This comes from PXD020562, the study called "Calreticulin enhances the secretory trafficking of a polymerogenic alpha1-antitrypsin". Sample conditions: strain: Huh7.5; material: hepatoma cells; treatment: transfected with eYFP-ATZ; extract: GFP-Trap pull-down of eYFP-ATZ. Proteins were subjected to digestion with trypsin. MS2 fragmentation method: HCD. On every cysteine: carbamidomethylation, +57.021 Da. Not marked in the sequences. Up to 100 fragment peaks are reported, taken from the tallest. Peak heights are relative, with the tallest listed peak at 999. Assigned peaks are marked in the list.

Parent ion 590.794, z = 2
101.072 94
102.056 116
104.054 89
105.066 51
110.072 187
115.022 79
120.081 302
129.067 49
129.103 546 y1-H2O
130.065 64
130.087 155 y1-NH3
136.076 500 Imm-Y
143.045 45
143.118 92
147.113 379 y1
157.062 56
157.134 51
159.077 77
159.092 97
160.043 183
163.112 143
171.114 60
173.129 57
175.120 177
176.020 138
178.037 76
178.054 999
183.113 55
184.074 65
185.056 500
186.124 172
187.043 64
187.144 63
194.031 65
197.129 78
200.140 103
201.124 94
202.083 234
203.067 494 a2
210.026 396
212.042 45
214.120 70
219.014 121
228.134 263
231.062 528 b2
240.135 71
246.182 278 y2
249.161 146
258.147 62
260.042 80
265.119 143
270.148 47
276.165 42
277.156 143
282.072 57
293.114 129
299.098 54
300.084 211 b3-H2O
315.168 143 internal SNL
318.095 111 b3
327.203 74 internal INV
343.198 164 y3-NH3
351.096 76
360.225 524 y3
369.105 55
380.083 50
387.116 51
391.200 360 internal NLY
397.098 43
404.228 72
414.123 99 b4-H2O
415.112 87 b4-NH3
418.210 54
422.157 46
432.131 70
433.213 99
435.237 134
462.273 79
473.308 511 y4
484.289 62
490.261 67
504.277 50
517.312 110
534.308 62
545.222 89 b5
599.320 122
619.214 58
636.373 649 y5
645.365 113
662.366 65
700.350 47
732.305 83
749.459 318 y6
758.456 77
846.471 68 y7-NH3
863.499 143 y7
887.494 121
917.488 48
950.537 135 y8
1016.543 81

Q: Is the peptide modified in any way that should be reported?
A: Nope.

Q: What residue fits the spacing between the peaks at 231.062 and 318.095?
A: The two peaks differ by 87.033; this matches serine (S), residue mass 87.032.

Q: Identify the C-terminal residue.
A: Lysine (K)

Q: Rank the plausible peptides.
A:
- DDSNLYINVK	0.99

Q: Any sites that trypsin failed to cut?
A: The peptide contains none.

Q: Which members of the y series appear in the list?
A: y1, y2, y3, y4, y5, y6, y7 and y8.

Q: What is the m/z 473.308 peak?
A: The peak at m/z 473.308 belongs to y4, i.e. the last 4 residues (INVK), charge 1+.

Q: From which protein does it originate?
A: C-1-tetrahydrofolate synthase, cytoplasmic (MTHFD1, P11586), residues 47 to 56.